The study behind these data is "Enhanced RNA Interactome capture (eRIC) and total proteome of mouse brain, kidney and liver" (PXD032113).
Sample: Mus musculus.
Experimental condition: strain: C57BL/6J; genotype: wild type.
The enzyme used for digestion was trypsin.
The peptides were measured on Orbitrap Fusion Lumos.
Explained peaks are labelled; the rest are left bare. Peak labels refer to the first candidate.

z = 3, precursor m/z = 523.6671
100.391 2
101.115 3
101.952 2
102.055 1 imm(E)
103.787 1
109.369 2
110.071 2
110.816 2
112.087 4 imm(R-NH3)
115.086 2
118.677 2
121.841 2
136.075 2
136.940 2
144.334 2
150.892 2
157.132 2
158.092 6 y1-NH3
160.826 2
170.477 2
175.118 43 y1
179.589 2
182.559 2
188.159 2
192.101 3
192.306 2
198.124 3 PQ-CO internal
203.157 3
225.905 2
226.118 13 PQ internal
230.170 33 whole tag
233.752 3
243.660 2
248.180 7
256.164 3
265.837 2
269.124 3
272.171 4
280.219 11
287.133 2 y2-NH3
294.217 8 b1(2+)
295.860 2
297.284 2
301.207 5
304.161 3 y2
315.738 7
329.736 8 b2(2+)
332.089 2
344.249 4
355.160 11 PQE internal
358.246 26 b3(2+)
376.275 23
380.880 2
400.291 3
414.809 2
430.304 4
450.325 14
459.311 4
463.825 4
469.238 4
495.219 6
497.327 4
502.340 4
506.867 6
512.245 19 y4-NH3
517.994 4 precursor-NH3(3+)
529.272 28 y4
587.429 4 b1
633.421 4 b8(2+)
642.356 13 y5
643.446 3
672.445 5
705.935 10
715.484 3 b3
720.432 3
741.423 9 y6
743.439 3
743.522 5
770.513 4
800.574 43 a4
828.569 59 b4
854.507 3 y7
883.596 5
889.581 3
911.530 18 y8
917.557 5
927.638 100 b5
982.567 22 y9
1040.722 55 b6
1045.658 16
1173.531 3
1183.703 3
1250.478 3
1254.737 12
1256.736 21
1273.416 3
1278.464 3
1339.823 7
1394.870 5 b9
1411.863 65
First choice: (+229.16)-K(+229.16)AGLVIPQER (near certain)
Modified residues: a TMT 6/10/11-plex tag on the N-terminus and a TMT 6/10/11-plex tag on K1
Molecular formula: C65[13C]8H127N17[15N]2O18
Calculated monoisotopic mass: 1567.9816 Da
Error: -1.3 ppm
Intensity explained: 60%
Backbone bonds with an ion: 8 of 9
Protein match: Large ribosomal subunit protein mL45 (Mrpl45, Q9D0Q7)
Taxon: Mus musculus